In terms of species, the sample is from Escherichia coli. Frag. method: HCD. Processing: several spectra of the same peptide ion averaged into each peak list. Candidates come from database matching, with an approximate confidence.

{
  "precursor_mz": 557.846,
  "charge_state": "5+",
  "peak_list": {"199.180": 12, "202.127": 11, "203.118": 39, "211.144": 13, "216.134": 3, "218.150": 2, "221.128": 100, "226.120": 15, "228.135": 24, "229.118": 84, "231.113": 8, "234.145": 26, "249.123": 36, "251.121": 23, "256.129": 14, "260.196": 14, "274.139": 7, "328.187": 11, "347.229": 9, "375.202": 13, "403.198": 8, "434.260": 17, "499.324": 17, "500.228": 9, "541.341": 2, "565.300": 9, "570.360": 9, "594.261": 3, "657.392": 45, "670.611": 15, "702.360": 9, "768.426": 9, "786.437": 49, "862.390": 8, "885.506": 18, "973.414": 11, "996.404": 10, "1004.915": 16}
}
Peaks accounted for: y2 = 234.145, y3 = 347.229, y4 = 434.260, y5 = 565.300, y6 = 702.360, y7 = 862.390, y8²⁺ = 500.228, y10²⁺ = 594.261, y18²⁺ = 1004.915, b3 = 274.139, y2-H2O = 216.134, y18-NH3²⁺ = 996.404, b3-H2O = 256.129, b4-H2O = 403.198
Suggested sequence: TATFMPKPM[Oxidation]FGDNGSGMHC[Carbamidomethyl]HMSLSK (low); alternatively TATFMPKPMFGDNGSGM[Oxidation]HC[Carbamidomethyl]HMSLSK (very low); alternatively TATFM[Oxidation]PKPMFGDNGSGMHC[Carbamidomethyl]HMSLSK (very low)
Too few site-determining ions to place the modification firmly.